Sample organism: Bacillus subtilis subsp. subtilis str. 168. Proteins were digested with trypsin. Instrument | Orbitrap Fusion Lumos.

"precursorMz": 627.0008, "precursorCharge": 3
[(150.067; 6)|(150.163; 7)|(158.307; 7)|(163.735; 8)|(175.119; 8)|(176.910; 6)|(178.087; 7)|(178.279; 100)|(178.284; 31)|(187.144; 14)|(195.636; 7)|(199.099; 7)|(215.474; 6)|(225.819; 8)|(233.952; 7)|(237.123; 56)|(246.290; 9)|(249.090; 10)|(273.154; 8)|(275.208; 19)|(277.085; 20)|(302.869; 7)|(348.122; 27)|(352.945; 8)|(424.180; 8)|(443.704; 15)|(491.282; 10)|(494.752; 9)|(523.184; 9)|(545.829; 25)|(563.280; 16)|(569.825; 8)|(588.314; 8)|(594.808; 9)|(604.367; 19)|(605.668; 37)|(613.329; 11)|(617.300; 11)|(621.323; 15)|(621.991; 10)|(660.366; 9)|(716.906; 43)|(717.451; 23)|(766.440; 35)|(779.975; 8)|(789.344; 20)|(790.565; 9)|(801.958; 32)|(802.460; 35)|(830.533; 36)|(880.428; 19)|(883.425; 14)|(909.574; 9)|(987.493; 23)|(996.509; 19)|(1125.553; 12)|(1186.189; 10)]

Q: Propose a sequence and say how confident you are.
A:
1. M[Oxidation]EAVLDNPYILITDKK (0.99)

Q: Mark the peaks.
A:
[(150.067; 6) [?]|(150.163; 7) [?]|(158.307; 7) [?]|(163.735; 8) [?]|(175.119; 8) [?]|(176.910; 6) [?]|(178.087; 7) [?]|(178.279; 100) [?]|(178.284; 31) [?]|(187.144; 14) [?]|(195.636; 7) [?]|(199.099; 7) [?]|(215.474; 6) [?]|(225.819; 8) [?]|(233.952; 7) [?]|(237.123; 56) [?]|(246.290; 9) [?]|(249.090; 10) [a2]|(273.154; 8) [?]|(275.208; 19) [y2]|(277.085; 20) [b2]|(302.869; 7) [?]|(348.122; 27) [b3]|(352.945; 8) [?]|(424.180; 8) [?]|(443.704; 15) [?]|(491.282; 10) [y4]|(494.752; 9) [?]|(523.184; 9) [?]|(545.829; 25) [y9^2]|(563.280; 16) [?]|(569.825; 8) [?]|(588.314; 8) [?]|(594.808; 9) [?]|(604.367; 19) [y5]|(605.668; 37) [precursor-CH4SO^3]|(613.329; 11) [?]|(617.300; 11) [?]|(621.323; 15) [precursor-NH3^3]|(621.991; 10) [?]|(660.366; 9) [y11^2]|(716.906; 43) [y12^2]|(717.451; 23) [y6]|(766.440; 35) [y13^2]|(779.975; 8) [?]|(789.344; 20) [b7]|(790.565; 9) [?]|(801.958; 32) [y14^2]|(802.460; 35) [y14^2 isotope]|(830.533; 36) [y7]|(880.428; 19) [?]|(883.425; 14) [?]|(909.574; 9) [?]|(987.493; 23) [?]|(996.509; 19) [?]|(1125.553; 12) [?]|(1186.189; 10) [?]]

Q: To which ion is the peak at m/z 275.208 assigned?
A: Ion y2 is the peak at m/z 275.208: the last 2 residues (KK), charge 1+.

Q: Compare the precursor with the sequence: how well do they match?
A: Compared with the calculated m/z (627.0009), the error amounts to -0.1 ppm.

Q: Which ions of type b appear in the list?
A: b2, b3 and b7.